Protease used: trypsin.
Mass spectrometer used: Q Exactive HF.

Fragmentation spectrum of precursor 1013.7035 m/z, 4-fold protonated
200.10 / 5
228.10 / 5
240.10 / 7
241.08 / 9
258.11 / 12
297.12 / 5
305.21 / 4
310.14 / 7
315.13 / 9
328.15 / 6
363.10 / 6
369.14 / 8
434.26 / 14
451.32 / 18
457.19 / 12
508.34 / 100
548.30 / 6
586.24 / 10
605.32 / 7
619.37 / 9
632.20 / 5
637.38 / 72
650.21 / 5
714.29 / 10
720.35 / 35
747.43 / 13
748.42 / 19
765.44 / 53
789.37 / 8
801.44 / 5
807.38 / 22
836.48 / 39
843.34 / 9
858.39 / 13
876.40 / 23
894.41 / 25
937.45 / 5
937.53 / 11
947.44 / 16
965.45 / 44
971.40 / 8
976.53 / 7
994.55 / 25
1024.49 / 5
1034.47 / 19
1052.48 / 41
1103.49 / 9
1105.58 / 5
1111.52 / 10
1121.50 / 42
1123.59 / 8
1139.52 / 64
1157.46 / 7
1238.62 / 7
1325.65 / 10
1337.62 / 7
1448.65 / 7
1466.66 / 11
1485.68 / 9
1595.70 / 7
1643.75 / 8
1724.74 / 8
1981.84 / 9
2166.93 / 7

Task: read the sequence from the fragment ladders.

The neutral mass calculated from the precursor m/z 1013.7035 and charge 4+ is 4050.785 Da.

The y ions, taken from the C-terminus, build up from water plus a proton (19.018):
y1 451.32: +432.30 = K(+304.21)
y2 508.34: +57.02 = G
y3 637.38: +129.04 = E
y4 765.44: +128.06 = Q
y5 836.48: +71.04 = A
y6 937.53: +101.05 = T
y7 994.55: +57.02 = G
y8 1123.59: +129.04 = E
y9 1238.62: +115.03 = D
y10 1325.65: +87.03 = S
y11 1485.68: +160.03 = C(+57.02)
y13 1643.75: +158.07 = possibly A + S, or G + T
Last y ion to MH+: 2408.04 = an unread stretch

b series, N-terminal residue first, counted from a proton (1.007):
b1 434.26: +433.25 = E with the terminal +304.21
b? 548.30: +114.04 = maybe N, or G + G
b? 605.32: +57.02 = G
b? 720.35: +115.03 = D
b? 807.38: +87.03 = S
b? 894.41: +87.03 = S
b? 965.45: +71.04 = A
b? 1052.48: +87.03 = S
b? 1139.52: +87.04 = S
b? 1337.62: +198.10 = possibly P + T
b? 1466.66: +129.04 = E
b? 1595.70: +129.04 = E
b? 1724.74: +129.04 = E
b? 1981.84: +257.10 = possibly A + W, or C(+57.02) + P, or E + Q
b? 2166.93: +185.09 = possibly A + N, or G + Q

Between the cleavages of b 2166.93 and y 1643.75, by the precursor mass: 242.12 = possibly E + L/I, or N + Q

Partial sequence: [TMTpro]-E{114.04}GDSSASS{198.10}EEE{257.10}{185.09}{242.12}{158.07}C[Carbamidomethyl]SDEGTAQEGK[TMTpro].

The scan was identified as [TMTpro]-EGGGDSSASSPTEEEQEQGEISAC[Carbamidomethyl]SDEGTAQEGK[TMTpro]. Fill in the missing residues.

GG accounts for the 114.04 gap (calc. 114.043).
PT accounts for the 198.10 gap (calc. 198.100).
QE accounts for the 257.10 gap (calc. 257.101).
QG accounts for the 185.09 gap (calc. 185.080).
EI accounts for the 242.12 gap (calc. 242.127).
SA accounts for the 158.07 gap (calc. 158.069).
The whole peptide comes to 4050.785 Da, against 4050.785 measured.

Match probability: 99%
Annotation:
| m/z | ion |
|---|---|
| 200.10 | int(AQ) |
| 240.10 | int(EQ-H2O) |
| 258.11 | int(EQ) |
| 297.12 | int(EQG-H2O) |
| 305.21 | intact tag |
| 310.14 | int(PTE-H2O) |
| 315.13 | int(EQG) |
| 328.15 | int(PTE) |
| 363.10 | int(C[Carbamidomethyl]SD) |
| 434.26 | b1 |
| 451.32 | y1 |
| 457.19 | int(PTEE) |
| 508.34 | y2 |
| 548.30 | b3 |
| 586.24 | int(PTEEE) |
| 605.32 | b4 |
| 619.37 | y3-H2O |
| 637.38 | y3 |
| 714.29 | int(PTEEEQ) |
| 720.35 | b5 |
| 747.43 | y4-H2O |
| 748.42 | y4-NH3 |
| 765.44 | y4 |
| 789.37 | b6-H2O |
| 807.38 | b6 |
| 836.48 | y5 |
| 876.40 | b7-H2O |
| 894.41 | b7 |
| 937.45 | a8 |
| 937.53 | y6 |
| 947.44 | b8-H2O |
| 965.45 | b8 |
| 976.53 | y7-H2O |
| 994.55 | y7 |
| 1024.49 | a9 |
| 1034.47 | b9-H2O |
| 1052.48 | b9 |
| 1105.58 | y8-H2O |
| 1111.52 | a10 |
| 1121.50 | b10-H2O |
| 1123.59 | y8 |
| 1139.52 | b10 |
| 1238.62 | y9 |
| 1325.65 | y10 |
| 1337.62 | b12 |
| 1448.65 | b13-H2O |
| 1466.66 | b13 |
| 1485.68 | y11 |
| 1595.70 | b14 |
| 1643.75 | y13 |
| 1724.74 | b15 |
| 1981.84 | b17 |
| 2166.93 | b19 |